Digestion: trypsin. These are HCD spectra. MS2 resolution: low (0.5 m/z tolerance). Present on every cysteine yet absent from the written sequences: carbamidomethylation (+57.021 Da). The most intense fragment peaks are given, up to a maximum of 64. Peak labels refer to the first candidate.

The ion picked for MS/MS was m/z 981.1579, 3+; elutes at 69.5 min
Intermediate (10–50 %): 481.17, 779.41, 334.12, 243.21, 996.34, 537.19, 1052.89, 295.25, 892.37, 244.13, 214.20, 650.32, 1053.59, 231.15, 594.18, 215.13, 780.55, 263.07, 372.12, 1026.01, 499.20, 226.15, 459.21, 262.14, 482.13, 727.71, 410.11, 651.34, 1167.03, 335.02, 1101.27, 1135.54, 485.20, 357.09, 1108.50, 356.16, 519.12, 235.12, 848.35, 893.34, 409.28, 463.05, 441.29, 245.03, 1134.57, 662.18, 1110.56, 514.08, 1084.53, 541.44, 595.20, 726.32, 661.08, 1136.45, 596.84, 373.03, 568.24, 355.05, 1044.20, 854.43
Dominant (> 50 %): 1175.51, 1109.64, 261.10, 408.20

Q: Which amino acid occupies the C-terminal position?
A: K = lysine.

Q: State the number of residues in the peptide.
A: 24 residues.

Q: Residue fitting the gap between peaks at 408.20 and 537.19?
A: Observed 128.99, residue mass 129.04, matched to glutamate (E).

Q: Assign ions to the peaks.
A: 261.10 y2 +NK, 408.20 y3 +F, 537.19 y4 +E, 650.32 y5 +L, 779.41 y6 +E, 892.37 y7 +I, 1134.57 y9 +NQ, 996.34 y16++, 334.12 b3 +ADF, 481.17 b4 +M(+15.99), 594.18 b5 +L, 848.35 b14++, 243.21 y2-H2O, 409.28 y3 isotope, 482.13 b4 isotope, 780.55 y6 isotope, 893.34 y7 isotope

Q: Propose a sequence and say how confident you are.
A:
- ADFM(+15.99)LMILRPTMEELNQIELEFNK - 98%

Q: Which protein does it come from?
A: Coproheme decarboxylase (chdC, P39645), residues 74 to 97.